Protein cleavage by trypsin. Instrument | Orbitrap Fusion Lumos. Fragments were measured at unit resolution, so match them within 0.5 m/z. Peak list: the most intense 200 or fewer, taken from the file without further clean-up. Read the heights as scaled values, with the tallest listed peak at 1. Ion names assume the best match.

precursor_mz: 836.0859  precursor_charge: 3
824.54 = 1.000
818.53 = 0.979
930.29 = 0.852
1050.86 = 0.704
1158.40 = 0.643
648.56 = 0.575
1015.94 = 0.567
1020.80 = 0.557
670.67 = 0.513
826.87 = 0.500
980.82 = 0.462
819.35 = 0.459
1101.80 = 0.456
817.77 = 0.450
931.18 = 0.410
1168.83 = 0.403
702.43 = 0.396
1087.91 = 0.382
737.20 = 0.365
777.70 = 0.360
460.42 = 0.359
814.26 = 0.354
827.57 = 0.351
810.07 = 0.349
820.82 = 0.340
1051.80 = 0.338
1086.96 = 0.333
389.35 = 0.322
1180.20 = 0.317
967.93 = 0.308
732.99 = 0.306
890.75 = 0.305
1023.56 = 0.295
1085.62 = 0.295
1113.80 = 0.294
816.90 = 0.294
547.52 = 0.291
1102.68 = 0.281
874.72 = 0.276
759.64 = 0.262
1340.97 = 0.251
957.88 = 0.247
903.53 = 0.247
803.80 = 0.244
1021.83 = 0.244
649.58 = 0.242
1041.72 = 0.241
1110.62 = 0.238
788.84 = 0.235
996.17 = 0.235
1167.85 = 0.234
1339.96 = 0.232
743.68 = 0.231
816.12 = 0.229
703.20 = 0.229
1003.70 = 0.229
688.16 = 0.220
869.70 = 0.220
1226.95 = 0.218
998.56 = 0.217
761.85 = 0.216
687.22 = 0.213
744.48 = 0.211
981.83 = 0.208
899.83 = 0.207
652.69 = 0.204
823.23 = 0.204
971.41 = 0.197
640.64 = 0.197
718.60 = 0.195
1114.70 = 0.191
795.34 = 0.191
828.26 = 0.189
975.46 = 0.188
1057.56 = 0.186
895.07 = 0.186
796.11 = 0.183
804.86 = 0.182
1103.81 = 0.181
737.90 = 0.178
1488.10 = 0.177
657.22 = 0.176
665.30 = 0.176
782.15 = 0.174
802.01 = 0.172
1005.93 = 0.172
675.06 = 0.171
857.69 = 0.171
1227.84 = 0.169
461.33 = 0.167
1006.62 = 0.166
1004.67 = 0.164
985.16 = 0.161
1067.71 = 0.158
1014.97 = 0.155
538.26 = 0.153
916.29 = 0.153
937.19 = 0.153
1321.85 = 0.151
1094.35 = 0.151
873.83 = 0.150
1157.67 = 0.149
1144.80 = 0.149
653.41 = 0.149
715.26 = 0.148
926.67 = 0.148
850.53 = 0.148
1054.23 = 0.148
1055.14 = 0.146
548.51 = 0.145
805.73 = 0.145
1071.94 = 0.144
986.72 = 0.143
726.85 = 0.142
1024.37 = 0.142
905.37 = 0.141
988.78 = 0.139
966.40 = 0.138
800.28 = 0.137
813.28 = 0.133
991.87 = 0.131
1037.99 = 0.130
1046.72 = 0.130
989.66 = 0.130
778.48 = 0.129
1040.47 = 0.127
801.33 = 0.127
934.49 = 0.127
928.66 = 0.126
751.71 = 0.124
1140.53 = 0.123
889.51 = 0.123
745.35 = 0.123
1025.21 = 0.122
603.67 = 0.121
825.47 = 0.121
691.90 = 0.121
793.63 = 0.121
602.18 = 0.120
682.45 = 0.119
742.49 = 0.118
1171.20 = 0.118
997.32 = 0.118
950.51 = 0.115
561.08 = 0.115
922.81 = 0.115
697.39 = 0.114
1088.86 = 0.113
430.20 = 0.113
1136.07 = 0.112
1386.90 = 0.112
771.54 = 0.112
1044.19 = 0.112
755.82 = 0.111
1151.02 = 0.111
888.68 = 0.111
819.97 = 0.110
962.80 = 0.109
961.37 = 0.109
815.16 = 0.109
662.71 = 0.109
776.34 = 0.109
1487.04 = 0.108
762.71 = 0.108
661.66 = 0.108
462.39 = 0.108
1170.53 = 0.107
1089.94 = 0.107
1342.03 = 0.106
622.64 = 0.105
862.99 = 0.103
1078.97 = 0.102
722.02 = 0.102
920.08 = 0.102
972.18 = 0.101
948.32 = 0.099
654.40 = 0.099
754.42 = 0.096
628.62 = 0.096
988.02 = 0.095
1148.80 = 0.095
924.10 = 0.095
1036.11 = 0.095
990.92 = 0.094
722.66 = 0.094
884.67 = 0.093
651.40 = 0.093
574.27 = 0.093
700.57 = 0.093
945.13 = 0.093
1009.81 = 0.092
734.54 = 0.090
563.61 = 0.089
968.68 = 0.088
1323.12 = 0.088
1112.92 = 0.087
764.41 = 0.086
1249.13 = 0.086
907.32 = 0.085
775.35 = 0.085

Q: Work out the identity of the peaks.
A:
ion	m/z
y3 +TIR	389.35
y4 +A	460.42
y5 +S	547.52
y6 +T	648.56
y7 +E	777.70
y9 +DQ	1020.80
y10 +F	1167.85
b10	1113.80
b12 +LL	1339.96
b12²⁺	670.67
b13 +F	1487.04
b16²⁺ +DQE	930.29
b17²⁺ +T	980.82
b19-H2O²⁺	1050.86
y6+i	649.58
y9+i	1021.83
b10+i	1114.70

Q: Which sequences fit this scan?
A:
1. NNGLLQTDQELLFDQETSATIR 99%

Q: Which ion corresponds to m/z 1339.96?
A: m/z 1339.96 is assigned as b12, that is, the first 12 residues (NNGLLQTDQELL), charge 1+.

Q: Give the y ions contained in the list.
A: y3, y4, y5, y6, y7, y9 and y10.

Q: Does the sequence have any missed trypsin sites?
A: The peptide contains none.